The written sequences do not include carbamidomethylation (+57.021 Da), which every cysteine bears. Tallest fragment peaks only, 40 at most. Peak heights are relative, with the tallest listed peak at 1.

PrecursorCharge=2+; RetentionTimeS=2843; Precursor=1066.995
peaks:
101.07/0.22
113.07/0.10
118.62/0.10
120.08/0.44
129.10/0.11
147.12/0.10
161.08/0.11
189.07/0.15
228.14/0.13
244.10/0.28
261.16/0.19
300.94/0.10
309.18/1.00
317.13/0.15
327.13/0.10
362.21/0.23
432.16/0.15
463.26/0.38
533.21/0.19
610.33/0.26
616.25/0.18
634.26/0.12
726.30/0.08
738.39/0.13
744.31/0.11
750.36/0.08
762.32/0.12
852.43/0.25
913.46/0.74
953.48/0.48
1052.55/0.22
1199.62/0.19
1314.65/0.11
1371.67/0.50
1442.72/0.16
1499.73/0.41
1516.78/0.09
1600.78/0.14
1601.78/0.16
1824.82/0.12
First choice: GMQDTTGAGDFVTNQFTTNK
Confidence: firm
Modifications: none
Formula: C89H137N25O34S
Bond coverage: 18 of 19
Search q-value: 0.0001
From protein: Maltodextrin-binding protein (RAK27_08035, A0AAW9JVF5)
Location: 245-264
Taxon: Carnobacterium maltaromaticum
Order not fixed by the main ion series: G1-M2
Peak labels: y12+ 1371.67 | y8+ 953.48 | F immonium 120.08 | y14+ 1499.73 | y4+ 463.26 | int(QD) 244.10 | y5+ 610.33 | y7+ 852.43 | y3+ 362.21 | Q immonium 101.07 | y9+ 1052.55 | y2+ 261.16 | y10+ 1199.62 | b5+ 533.21 | b6-H2O+ 616.25 | y13+ 1442.72 | y15+ 13C 1601.78 | b2+ 189.07 | b4+ 432.16 | b3+ 317.13 | y15+ 1600.78 | y6+ 738.39 | b6+ 634.26 | b8+ 762.32 | b8-H2O+ 744.31 | a2+ 161.08 | y1-H2O+ 129.10 | y11+ 1314.65 | y1+ 147.12 | y14++ 750.36

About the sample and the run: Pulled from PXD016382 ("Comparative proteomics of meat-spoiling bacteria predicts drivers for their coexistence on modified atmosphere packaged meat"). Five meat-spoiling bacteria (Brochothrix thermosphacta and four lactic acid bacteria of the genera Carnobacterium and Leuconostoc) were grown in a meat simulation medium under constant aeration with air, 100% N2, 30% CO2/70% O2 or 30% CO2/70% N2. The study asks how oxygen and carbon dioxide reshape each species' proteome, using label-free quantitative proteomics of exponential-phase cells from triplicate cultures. The sample: material: bacterial cells; medium: meat simulation medium; time: exponential growth phase. The digesting enzyme was trypsin. The fragmentation method was HCD, and the measurements were made on Q Exactive HF-X.